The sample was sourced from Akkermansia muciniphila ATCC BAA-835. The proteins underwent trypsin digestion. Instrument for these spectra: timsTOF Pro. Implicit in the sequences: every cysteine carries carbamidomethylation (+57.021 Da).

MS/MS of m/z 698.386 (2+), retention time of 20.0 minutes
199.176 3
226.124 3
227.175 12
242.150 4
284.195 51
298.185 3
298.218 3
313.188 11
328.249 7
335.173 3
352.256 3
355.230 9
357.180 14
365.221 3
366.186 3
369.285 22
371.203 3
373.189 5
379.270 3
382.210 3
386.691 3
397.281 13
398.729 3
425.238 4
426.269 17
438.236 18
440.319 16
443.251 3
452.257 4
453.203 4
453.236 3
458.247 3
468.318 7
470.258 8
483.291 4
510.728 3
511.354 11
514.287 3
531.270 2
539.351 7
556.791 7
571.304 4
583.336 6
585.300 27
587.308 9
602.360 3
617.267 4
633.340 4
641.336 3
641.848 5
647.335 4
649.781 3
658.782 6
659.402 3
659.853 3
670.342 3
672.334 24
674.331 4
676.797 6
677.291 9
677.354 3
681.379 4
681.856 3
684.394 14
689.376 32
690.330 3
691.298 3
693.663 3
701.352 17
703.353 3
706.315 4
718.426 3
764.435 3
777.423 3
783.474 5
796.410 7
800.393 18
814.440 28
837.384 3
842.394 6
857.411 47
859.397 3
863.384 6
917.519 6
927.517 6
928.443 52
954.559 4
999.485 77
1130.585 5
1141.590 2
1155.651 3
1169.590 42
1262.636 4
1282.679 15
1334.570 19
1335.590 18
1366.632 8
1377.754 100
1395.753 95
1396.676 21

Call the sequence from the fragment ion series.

The precursor at m/z 698.386, charge 2+, has a neutral mass of 1394.757 Da.

Reading the y ions from the C-terminus, with water plus a proton (19.018) as the start:
y? 438.236: +419.218 = a stretch that the mass alone does not identify
y? 585.300: +147.064 = F
y? 672.334: +87.034 = S
y? 800.393: +128.059 = Q
y? 857.411: +57.018 = G
y? 928.443: +71.032 = A
y? 999.485: +71.042 = A
y? 1169.590: +170.105 = a gap that could be A + V, or G + L/I
y? 1282.679: +113.089 = L/I
Subtract the last y ion from the whole peptide (MH+): 113.09 = L/I

b series, read from the N-terminus, beginning at a proton (1.007):
b2 227.175: +226.168 = a gap consistent with L/I + L/I
b3 284.195: +57.020 = G
b4 397.281: +113.086 = L/I
b5 468.318: +71.037 = A
b6 539.351: +71.033 = A

The steps fix LLGLAAGQSF[419.218], where a mass stands for residues that they leave open. L = Leu or Ile.

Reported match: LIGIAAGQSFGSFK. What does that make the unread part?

419.218 Da is GSFK, whose residues add up to 419.217.
The whole peptide comes to 1394.756 Da, against 1394.757 measured.

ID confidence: 99%
Assignments:
b(2) 227.18
internal-GIA 242.15
b(3) 284.20
internal-GIAA 313.19
a(4) 369.29
b(4)-H2O 379.27
b(4) 397.28
y(4) 438.24
a(5) 440.32
b(5) 468.32
b(6) 539.35
y(11)^2 556.79
y(5) 585.30
y(13)-NH3^2 633.34
y(13)^2 641.85
y(6) 672.33
prec-H2O^2 689.38
y(7) 800.39
y(8) 857.41
y(9) 928.44
y(10) 999.49
y(12) 1169.59
y(13) 1282.68
prec 1395.75